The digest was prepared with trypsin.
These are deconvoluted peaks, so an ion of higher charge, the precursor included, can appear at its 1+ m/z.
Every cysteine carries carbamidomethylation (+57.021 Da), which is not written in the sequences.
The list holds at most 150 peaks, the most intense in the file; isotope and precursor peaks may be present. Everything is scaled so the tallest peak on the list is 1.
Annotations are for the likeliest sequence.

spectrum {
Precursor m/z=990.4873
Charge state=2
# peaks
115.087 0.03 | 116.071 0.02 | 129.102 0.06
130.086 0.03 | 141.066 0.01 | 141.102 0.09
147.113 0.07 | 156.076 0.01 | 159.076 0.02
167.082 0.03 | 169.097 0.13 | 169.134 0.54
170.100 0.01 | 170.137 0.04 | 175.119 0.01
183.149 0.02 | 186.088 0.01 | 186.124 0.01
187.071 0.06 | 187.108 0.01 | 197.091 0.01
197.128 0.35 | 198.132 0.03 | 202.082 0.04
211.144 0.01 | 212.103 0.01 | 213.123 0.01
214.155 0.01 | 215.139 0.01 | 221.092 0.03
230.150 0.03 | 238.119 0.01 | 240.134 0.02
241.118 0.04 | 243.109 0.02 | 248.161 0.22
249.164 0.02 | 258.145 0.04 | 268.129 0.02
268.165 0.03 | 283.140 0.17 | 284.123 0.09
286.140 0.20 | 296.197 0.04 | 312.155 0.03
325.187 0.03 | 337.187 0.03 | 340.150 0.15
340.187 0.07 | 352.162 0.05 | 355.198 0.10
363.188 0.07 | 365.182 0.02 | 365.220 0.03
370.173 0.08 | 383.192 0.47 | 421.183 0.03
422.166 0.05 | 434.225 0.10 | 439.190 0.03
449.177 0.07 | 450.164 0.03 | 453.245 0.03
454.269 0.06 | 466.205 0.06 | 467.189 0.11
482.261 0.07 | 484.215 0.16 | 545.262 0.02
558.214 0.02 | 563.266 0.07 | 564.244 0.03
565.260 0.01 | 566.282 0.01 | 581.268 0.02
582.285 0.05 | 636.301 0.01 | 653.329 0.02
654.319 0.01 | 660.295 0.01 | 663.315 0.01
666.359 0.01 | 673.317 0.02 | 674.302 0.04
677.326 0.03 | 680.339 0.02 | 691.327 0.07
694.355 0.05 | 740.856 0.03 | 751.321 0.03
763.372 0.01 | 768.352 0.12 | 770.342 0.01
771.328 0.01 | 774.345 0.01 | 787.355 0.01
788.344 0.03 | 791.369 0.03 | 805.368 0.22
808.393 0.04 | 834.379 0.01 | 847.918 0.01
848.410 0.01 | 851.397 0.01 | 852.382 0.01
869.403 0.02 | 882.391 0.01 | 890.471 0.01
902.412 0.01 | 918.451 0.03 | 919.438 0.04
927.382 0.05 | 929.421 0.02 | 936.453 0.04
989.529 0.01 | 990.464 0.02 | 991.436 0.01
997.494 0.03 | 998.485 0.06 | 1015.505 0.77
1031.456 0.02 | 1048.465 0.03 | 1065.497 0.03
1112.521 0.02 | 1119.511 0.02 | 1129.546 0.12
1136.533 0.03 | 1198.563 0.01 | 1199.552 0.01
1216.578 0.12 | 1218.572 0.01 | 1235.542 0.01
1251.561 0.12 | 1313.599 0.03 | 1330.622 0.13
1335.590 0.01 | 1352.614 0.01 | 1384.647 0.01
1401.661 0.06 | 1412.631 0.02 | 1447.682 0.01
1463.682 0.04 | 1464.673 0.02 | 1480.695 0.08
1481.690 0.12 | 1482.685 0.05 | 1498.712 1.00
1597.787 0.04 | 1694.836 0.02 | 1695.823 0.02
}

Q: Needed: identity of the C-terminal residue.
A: It is lysine (K).

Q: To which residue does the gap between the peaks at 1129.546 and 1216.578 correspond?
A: A residue mass of 87.032, that of serine (S), matches the observed gap of 87.032.

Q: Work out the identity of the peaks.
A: 147.113 [y(1)] | 248.161 [y(2)] | 363.188 [y(3)] | 434.225 [y(4)] | 563.266 [y(5)] | 691.327 [y(6)] | 805.368 [y(7)] | 918.451 [y(8)] | 1015.505 [y(9)] | 1129.546 [y(10)] | 1216.578 [y(11)] | 1330.622 [y(12)] | 1401.661 [y(13)] | 1498.712 [y(14)] | 1597.787 [y(15)] | 1694.836 [y(16)] | 847.918 [y(16)(2+)] | 187.071 [b(2)] | 286.140 [b(3)] | 383.192 [b(4)] | 482.261 [b(5)] | 129.102 [y(1)-18] | 130.086 [y(1)-17] | 230.150 [y(2)-18] | 545.262 [y(5)-18] | 673.317 [y(6)-18] | 674.302 [y(6)-17] | 787.355 [y(7)-18] | 788.344 [y(7)-17] | 997.494 [y(9)-18] | 998.485 [y(9)-17] | 1112.521 [y(10)-17] | 1198.563 [y(11)-18] | 1199.552 [y(11)-17] | 1313.599 [y(12)-17] | 1480.695 [y(14)-18] | 1481.690 [y(14)-17] | 740.856 [y(14)-18(2+)] | 268.129 [b(3)-18] | 365.182 [b(4)-18] | 159.076 [a(2)] | 258.145 [a(3)] | 355.198 [a(4)] | 454.269 [a(5)] | 141.102 [int. PA-28] | 169.097 [int. PA] | 169.134 [int. VP-28] | 183.149 [int. PI-28] | 186.088 [int. AN] | 197.128 [int. VP] | 202.082 [int. NS] | 211.144 [int. PI] | 212.103 [int. NP] | 243.109 [int. NQ] | 268.165 [int. VPA] | 283.140 [int. PAN] | 296.197 [int. VPV] | 312.155 [int. DVP] | 325.187 [int. NPI] | 365.220 [int. PVPA] | 370.173 [int. PANS] | 453.245 [int. PINQ] | 484.215 [int. PANSN] | 581.268 [int. PANSNP] | 582.285 [int. PINQE] | 653.329 [int. PINQEA] | 170.100 [int. PA+i] | 170.137 [int. VP-28+i] | 198.132 [int. VP+i] | 249.164 [y(2)+i] | 1482.685 [y(14)-17+i]

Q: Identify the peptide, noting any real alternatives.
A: ADVPVPANSNPINQEADTK [99%]

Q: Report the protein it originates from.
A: Trans-Golgi network integral membrane protein 1 (LOC118269721, A0A9R0EKV9, Spodoptera frugiperda), residues 197 to 215 (not unique: other genes encoding it, 1).

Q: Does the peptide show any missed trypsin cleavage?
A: It has none.

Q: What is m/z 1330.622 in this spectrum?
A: Ion: y(12). m/z: 1330.622. Corresponds to the last 12 residues (NSNPINQEADTK), charge 1+.